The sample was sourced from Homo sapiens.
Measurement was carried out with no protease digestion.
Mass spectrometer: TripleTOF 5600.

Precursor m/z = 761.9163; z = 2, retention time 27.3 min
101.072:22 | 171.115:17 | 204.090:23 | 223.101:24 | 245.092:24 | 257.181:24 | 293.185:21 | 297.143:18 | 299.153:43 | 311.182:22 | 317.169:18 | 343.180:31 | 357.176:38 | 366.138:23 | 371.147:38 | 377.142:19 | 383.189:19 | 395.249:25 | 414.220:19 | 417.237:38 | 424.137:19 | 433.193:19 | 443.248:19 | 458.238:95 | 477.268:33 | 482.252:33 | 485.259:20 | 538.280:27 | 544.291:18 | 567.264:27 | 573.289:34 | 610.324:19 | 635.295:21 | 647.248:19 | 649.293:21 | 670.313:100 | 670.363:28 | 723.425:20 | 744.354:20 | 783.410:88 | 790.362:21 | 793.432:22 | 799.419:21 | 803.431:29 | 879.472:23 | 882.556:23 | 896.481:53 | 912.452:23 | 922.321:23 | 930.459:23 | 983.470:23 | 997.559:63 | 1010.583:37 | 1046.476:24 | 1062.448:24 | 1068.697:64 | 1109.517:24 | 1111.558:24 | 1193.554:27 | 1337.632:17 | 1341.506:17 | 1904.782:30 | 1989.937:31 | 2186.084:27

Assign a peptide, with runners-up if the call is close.
GIQLNTILPDARDP (confidence 99%)

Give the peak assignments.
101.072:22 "Imm-Q" | 171.115:17 "b2" | 204.090:23 "n/a" | 223.101:24 "n/a" | 245.092:24 "n/a" | 257.181:24 "n/a" | 293.185:21 "n/a" | 297.143:18 "n/a" | 299.153:43 "n/a" | 311.182:22 "n/a" | 317.169:18 "n/a" | 343.180:31 "int(DAR)" | 357.176:38 "n/a" | 366.138:23 "n/a" | 371.147:38 "n/a" | 377.142:19 "n/a" | 383.189:19 "y7-H2O++" | 395.249:25 "n/a" | 414.220:19 "n/a" | 417.237:38 "n/a" | 424.137:19 "n/a" | 433.193:19 "n/a" | 443.248:19 "n/a" | 458.238:95 "y4" | 477.268:33 "n/a" | 482.252:33 "n/a" | 485.259:20 "n/a" | 538.280:27 "n/a" | 544.291:18 "n/a" | 567.264:27 "n/a" | 573.289:34 "n/a" | 610.324:19 "b6-NH3" | 635.295:21 "n/a" | 647.248:19 "n/a" | 649.293:21 "n/a" | 670.313:100 "y6" | 670.363:28 "n/a" | 723.425:20 "b7-NH3" | 744.354:20 "n/a" | 783.410:88 "y7" | 790.362:21 "n/a" | 793.432:22 "n/a" | 799.419:21 "n/a" | 803.431:29 "n/a" | 879.472:23 "y8-NH3" | 882.556:23 "n/a" | 896.481:53 "y8" | 912.452:23 "n/a" | 922.321:23 "n/a" | 930.459:23 "n/a" | 983.470:23 "n/a" | 997.559:63 "y9" | 1010.583:37 "n/a" | 1046.476:24 "n/a" | 1062.448:24 "n/a" | 1068.697:64 "n/a" | 1109.517:24 "n/a" | 1111.558:24 "y10" | 1193.554:27 "n/a" | 1337.632:17 "n/a" | 1341.506:17 "n/a" | 1904.782:30 "n/a" | 1989.937:31 "n/a" | 2186.084:27 "n/a"